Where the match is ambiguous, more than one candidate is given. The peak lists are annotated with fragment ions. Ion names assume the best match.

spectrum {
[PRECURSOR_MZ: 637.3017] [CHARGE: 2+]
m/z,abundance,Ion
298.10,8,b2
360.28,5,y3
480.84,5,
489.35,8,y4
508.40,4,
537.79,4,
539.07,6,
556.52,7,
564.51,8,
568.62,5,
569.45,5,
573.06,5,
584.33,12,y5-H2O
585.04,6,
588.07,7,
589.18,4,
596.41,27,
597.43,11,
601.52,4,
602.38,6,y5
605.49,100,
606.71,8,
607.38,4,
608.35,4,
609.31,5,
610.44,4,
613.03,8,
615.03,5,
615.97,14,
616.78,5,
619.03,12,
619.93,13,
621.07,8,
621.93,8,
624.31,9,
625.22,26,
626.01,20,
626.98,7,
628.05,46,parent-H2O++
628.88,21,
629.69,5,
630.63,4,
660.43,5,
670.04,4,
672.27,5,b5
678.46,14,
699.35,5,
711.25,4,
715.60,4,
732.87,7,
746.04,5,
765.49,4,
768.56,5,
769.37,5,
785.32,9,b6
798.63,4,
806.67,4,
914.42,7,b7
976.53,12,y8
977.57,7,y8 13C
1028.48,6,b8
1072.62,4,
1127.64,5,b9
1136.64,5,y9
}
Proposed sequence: HC[+57.0215]NM[+15.9949]ILENVK
Match probability: 0.99
Modifications: carbamidomethylation on C2 and oxidation on M4 | Monoisotopic mass: 1272.5955 Da | Precursor mass error: -5.2 ppm | Matched intensity: 23% | Bond coverage: 7 of 9 | Protein's organism: Chlamydomonas reinhardtii | Observed mass: 1272.589 Da | Residues whose order the peaks leave open: N3-I5

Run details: Sample origin: Chlamydomonas reinhardtii. The sample: run type: fraction series; strain: UTEX 2337 (cell wall-less); material: whole cells; extract: nuclear extract (CelLytic PN kit); method: size exclusion fractionation (BioSep-SEC-s4000), Orbitrap Fusion; fraction: 34. Digestion was done with trypsin. Expect fragment mass errors of up to 0.5 m/z.